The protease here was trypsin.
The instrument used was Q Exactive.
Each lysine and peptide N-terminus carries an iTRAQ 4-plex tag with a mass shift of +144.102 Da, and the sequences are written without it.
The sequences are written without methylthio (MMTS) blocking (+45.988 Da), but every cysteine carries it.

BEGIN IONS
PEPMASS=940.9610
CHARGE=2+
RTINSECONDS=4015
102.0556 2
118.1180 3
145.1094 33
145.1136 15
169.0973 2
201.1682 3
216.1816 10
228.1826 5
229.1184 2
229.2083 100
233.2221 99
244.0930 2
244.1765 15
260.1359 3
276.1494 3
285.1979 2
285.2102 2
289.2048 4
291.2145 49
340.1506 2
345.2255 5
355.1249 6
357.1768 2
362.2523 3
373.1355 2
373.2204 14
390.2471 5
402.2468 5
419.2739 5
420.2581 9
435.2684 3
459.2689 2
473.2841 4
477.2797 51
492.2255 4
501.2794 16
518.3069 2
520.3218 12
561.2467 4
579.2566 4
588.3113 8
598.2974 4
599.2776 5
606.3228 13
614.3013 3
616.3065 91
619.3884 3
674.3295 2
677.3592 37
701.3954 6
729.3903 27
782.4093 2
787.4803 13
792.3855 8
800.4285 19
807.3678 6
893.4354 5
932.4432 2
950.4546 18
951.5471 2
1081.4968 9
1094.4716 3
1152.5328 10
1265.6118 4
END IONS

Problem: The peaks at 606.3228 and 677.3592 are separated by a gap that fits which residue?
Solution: Between the peaks lies a gap of 71.0364, matching alanine (A), for which the residue mass is 71.0371.

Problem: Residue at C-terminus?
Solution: Lysine (K).

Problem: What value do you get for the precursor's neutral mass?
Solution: That works out to 1879.907 Da: (m/z − 1.00728) × 2.

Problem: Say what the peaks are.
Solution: 102.0556: E immonium, 145.1094: cleaved tag, 216.1816: a1, 229.1184: int(DL), 244.0930: int(QD), 244.1765: b1, 291.2145: y1, 345.2255: a2, 355.1249: int(EQD-H2O), 357.1768: int(QDL), 373.1355: int(EQD), 373.2204: b2, 402.2468: y2-H2O, 420.2581: y2, 459.2689: y3-H2O, 473.2841: a3, 477.2797: y3, 501.2794: b3, 588.3113: y4-H2O, 598.2974: b4-H2O, 599.2776: b4-NH3, 606.3228: y4, 616.3065: b4, 677.3592: y5, 701.3954: a5, 729.3903: b5, 792.3855: y6, 800.4285: b6, 893.4354: y7, 932.4432: prec-NH3^2, 950.4546: y8, 1081.4968: y9, 1152.5328: y10, 1265.6118: y11

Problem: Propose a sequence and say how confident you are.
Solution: VEQDLAMGTDAEGEK
Conf.: very high, 99%

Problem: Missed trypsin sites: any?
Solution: Zero missed sites.

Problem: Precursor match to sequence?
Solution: m/z calculated: 940.9611. Resulting error: -0.1 ppm.

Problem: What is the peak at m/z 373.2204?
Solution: mz=373.2204; ion=b2; description=the first 2 residues (VE), charge 1+